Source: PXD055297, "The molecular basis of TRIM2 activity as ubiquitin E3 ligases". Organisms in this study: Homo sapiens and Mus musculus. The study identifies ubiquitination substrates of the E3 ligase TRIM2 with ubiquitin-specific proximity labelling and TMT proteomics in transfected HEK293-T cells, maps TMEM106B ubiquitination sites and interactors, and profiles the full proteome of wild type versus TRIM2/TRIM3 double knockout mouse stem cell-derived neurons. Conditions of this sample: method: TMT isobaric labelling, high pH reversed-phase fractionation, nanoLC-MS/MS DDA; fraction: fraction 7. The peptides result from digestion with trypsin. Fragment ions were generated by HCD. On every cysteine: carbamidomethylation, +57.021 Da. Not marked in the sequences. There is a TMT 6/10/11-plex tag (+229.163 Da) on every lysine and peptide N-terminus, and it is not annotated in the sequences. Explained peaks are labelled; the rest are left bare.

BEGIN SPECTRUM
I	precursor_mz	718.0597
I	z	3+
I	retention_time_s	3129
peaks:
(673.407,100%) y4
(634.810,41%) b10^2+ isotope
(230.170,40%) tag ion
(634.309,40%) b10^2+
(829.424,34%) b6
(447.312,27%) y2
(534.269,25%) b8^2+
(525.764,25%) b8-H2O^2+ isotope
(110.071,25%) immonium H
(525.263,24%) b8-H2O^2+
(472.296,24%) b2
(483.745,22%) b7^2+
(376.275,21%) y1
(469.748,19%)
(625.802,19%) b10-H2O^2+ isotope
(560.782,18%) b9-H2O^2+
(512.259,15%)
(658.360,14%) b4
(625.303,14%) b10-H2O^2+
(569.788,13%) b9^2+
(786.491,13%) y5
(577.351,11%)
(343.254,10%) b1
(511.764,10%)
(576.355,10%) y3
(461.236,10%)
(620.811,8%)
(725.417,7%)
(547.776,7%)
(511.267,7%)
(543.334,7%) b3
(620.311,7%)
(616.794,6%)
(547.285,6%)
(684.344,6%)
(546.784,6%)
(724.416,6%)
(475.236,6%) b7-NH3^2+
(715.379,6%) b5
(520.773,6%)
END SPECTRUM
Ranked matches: {"IEAN(deam)GNHTAEVIPEAK": 0.99}
Modified residues: deamidation on N4; Formula: C88[13C]8H156N22[15N]2O31; Calculated mass: 2151.1577 Da; Bond coverage: 15 of 15; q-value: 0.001; Protein: Ankyrin-3 (Ank3, G5E8K5); Neutral mass: 2151.157 Da